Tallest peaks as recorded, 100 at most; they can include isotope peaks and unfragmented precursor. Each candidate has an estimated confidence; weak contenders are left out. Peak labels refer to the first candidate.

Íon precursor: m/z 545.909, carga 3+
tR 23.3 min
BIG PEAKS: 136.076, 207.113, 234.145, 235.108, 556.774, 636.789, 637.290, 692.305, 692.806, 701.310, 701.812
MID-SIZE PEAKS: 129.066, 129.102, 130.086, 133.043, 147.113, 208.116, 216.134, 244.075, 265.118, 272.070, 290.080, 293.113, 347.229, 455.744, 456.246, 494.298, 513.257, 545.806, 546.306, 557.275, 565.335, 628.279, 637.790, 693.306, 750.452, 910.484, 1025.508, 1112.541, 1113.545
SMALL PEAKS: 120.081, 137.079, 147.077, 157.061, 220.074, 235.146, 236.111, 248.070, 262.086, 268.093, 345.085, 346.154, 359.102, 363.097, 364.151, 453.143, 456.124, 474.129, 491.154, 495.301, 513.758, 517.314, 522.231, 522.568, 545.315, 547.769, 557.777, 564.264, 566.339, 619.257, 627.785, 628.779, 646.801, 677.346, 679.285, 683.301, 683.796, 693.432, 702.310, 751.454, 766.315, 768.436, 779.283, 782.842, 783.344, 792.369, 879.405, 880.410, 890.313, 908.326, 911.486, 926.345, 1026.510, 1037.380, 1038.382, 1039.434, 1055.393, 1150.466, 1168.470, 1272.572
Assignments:
| m/z | ion |
|---|---|
| 147.113 | y1 |
| 234.145 | y2 |
| 347.229 | y3 |
| 494.298 | y4 |
| 565.335 | y5 |
| 693.432 | y6 |
| 750.452 | y7 |
| 910.484 | y8 |
| 455.744 | y8++ |
| 1025.508 | y9 |
| 513.257 | y9++ |
| 1112.541 | y10 |
| 556.774 | y10++ |
| 1272.572 | y11 |
| 636.789 | y11++ |
| 701.310 | y12++ |
| 782.842 | y13++ |
| 522.231 | y13+++ |
| 235.108 | b2 |
| 364.151 | b3 |
| 129.102 | y1-H2O |
| 130.086 | y1-NH3 |
| 216.134 | y2-H2O |
| 547.769 | y10-H2O++ |
| 627.785 | y11-H2O++ |
| 628.279 | y11-NH3++ |
| 692.305 | y12-H2O++ |
| 207.113 | a2 |
| 220.074 | int. C[Carbamidomethyl]S-CO |
| 248.070 | int. C[Carbamidomethyl]S |
| 262.086 | int. EC[Carbamidomethyl]-CO |
| 265.118 | int. YE-CO |
| 272.070 | int. EC[Carbamidomethyl]-H2O |
| 290.080 | int. EC[Carbamidomethyl] |
| 293.113 | int. YE |
| 345.085 | int. C[Carbamidomethyl]SD-H2O |
| 346.154 | int. C[Carbamidomethyl]GK |
| 363.097 | int. C[Carbamidomethyl]SD |
| 453.143 | int. YEC[Carbamidomethyl] |
| 120.081 | immonium F |
| 133.043 | immonium C(cam) |
| 136.076 | immonium Y |
| 137.079 | immonium Y 13C |
| 208.116 | a2 13C |
| 235.146 | y2 13C |
| 236.111 | b2 13C |
| 456.246 | y8++ 13C |
| 495.301 | y4 13C |
| 513.758 | y9++ 13C |
| 522.568 | y13+++ 13C |
| 557.275 | y10++ 13C |
| 557.777 | y10++ 13C2 |
| 566.339 | y5 13C |
| 628.779 | y11-NH3++ 13C |
| 637.290 | y11++ 13C |
| 637.790 | y11++ 13C2 |
| 692.806 | y12-H2O++ 13C |
| 693.306 | y12-H2O++ 13C2 |
| 701.812 | y12++ 13C |
| 702.310 | y12++ 13C2 |
| 751.454 | y7 13C |
| 783.344 | y13++ 13C |
| 911.486 | y8 13C |
| 1026.510 | y9 13C |
| 1113.545 | y10 13C |
Peptide call: AYEC[Carbamidomethyl]SDC[Carbamidomethyl]GKAFISK 99%
PTMs: carbamidomethylation on C4 and carbamidomethylation on C7; Molecular formula: C69H106N18O24S2; Intensity explained: 87%; Neutral mass: 1634.705 Da; Stretches of unproven order: none

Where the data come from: Sample conditions: run type: standard. Note that fragmentation was by HCD. The sample consists of synthetic peptides.